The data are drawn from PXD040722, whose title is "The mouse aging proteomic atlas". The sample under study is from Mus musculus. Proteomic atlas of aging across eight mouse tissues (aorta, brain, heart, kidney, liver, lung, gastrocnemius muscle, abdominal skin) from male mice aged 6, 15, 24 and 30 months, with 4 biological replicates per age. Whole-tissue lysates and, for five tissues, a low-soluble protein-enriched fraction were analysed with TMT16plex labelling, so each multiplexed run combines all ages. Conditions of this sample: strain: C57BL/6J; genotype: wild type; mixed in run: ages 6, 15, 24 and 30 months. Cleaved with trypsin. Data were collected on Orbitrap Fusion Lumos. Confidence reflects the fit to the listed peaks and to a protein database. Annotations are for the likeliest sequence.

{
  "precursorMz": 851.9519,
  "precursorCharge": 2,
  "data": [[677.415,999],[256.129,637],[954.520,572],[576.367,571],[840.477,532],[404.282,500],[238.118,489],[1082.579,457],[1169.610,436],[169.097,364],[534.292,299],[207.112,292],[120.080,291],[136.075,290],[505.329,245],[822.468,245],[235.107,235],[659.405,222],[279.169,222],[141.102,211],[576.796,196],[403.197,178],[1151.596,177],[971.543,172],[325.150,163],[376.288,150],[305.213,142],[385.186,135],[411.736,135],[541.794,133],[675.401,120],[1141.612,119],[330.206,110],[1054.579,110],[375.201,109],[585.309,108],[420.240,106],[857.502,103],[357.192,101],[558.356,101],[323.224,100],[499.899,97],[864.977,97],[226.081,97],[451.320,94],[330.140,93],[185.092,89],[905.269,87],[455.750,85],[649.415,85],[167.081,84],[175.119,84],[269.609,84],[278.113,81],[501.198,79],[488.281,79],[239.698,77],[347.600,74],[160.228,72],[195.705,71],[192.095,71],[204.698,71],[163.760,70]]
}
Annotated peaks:
- b4, 677.415
- internal-SPA, 256.129
- b6, 954.520
- b3, 576.367
- b5, 840.477
- b1, 404.282
- internal-SPA-H2O, 238.118
- b7, 1082.579
- b8, 1169.610
- internal-PA, 169.097
- y5, 534.292
- internal-SF-CO, 207.112
- imm(F), 120.080
- imm(Y), 136.075
- b2, 505.329
- b5-H2O, 822.468
- internal-SF, 235.107
- b4-H2O, 659.405
- y2, 279.169
- internal-PA-CO, 141.102
- internal-PASF, 403.197
- b8-H2O, 1151.596
- a1, 376.288
- whole tag, 305.213
- a8, 1141.612
- a7, 1054.579
- b3-H2O, 558.356
- internal-NQS, 330.140
- internal-SP, 185.092
- a4, 649.415
- internal-SP-H2O, 167.081
- internal-YN, 278.113
Rank 1: [TMTpro]-VTATYNQSPASFL
Probability correct: 0.99
Also possible: none
Modifications: a TMTpro tag on the N-terminus
Formula: C71[13C]7H120N16[15N]2O24
Error: -0.3 ppm
Share of listed intensity explained: 75%
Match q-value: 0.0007
From protein: Myotilin (Myot, Q9JIF9)
Protein's organism: Mus musculus
Measured neutral mass: 1701.889 Da
Specificity: one end was not made by the enzyme
Order taken from the database: P9-S11, F12-L13